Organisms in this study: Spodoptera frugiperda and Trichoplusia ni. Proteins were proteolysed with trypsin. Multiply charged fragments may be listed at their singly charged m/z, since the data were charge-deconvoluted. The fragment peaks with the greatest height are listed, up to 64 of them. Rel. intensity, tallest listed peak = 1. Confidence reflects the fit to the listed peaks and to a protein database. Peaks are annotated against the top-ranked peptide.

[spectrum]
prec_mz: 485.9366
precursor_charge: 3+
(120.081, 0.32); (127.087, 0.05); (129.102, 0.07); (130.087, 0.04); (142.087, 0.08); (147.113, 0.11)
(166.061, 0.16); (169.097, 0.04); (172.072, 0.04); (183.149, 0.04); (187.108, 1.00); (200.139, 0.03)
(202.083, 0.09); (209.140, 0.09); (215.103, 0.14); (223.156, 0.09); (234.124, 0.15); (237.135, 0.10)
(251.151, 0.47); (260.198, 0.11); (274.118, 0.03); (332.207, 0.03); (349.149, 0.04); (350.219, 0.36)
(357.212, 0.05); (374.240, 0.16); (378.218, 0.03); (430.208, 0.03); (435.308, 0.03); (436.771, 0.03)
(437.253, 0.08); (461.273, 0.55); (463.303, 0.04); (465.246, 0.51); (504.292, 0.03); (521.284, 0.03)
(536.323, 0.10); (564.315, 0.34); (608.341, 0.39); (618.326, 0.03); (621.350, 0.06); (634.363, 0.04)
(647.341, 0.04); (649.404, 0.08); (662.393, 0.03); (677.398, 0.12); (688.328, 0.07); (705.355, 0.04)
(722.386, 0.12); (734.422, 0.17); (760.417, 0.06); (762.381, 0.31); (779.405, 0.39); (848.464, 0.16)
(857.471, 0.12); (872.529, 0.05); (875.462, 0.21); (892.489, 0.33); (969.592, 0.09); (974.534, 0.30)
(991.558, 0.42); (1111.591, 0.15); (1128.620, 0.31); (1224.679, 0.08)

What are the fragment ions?
147.11 (y1) | 260.20 (y2) | 374.24 (y3) | 461.27 (y4) | 608.34 (y5) | 722.39 (y6) | 779.41 (y7) | 892.49 (y8) | 991.56 (y9) | 1128.62 (y10) | 621.35 (y11^2) | 215.10 (b2) | 465.25 (b4) | 564.32 (b5) | 677.40 (b6) | 734.42 (b7) | 848.46 (b8) | 129.10 (y1-H2O) | 130.09 (y1-NH3) | 357.21 (y3-NH3) | 705.36 (y6-NH3) | 762.38 (y7-NH3) | 875.46 (y8-NH3) | 974.53 (y9-NH3) | 1111.59 (y10-NH3) | 1224.68 (y11-NH3) | 187.11 (a2) | 437.25 (a4) | 536.32 (a5) | 649.40 (a6) | 172.07 (internal GN) | 202.08 (internal SN) | 209.14 (internal HV-CO) | 223.16 (internal IH-CO) | 237.14 (internal HV) | 251.15 (internal IH) | 349.15 (internal NFS) | 350.22 (internal VIH) | 463.30 (internal IHVL) | 120.08 (immonium F)

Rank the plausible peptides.
DVIHVLGNFSNLK
Est. probability: 99%

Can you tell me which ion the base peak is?
You are looking at a2 at m/z 187.108, which corresponds to the first 2 residues (DV), charge 1+, minus CO.

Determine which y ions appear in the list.
y1, y2, y3, y4, y5, y6, y7, y8, y9, y10 and y11.